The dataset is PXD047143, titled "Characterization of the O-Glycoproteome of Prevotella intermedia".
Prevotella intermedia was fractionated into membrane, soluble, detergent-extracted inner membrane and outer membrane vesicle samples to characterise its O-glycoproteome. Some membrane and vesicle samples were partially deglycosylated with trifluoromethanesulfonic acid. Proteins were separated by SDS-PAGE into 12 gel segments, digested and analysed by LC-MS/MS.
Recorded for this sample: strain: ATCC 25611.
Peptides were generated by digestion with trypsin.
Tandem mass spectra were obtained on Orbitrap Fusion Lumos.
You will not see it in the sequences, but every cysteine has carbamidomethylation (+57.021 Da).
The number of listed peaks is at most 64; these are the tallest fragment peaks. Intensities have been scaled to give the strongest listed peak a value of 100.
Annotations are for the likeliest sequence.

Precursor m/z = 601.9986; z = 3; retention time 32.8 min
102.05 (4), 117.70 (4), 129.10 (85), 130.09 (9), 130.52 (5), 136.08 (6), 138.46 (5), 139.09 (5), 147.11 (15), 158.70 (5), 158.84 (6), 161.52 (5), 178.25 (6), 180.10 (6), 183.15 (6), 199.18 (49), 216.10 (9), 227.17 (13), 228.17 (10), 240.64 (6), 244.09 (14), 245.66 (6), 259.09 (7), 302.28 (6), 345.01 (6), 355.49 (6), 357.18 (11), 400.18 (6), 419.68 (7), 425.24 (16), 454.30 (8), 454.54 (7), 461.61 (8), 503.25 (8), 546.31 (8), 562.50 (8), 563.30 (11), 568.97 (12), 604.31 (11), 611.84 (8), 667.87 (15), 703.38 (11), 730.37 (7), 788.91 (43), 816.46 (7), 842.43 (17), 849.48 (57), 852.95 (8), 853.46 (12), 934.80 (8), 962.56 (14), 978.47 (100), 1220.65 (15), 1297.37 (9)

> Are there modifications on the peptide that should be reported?
Modifications to report: none.

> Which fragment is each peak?
102.05 -> E immonium, 129.10 -> y1-H2O, 130.09 -> y1-NH3, 147.11 -> y1, 228.17 -> b2, 357.18 -> internal NEI, 425.24 -> y8++, 546.31 -> y10++, 568.97 -> y15+++, 730.37 -> b13++, 788.91 -> y14++, 842.43 -> b7, 849.48 -> y8, 962.56 -> y9, 1220.65 -> y11

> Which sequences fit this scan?
* VKNEIEEIGGDKFVVK (very strong)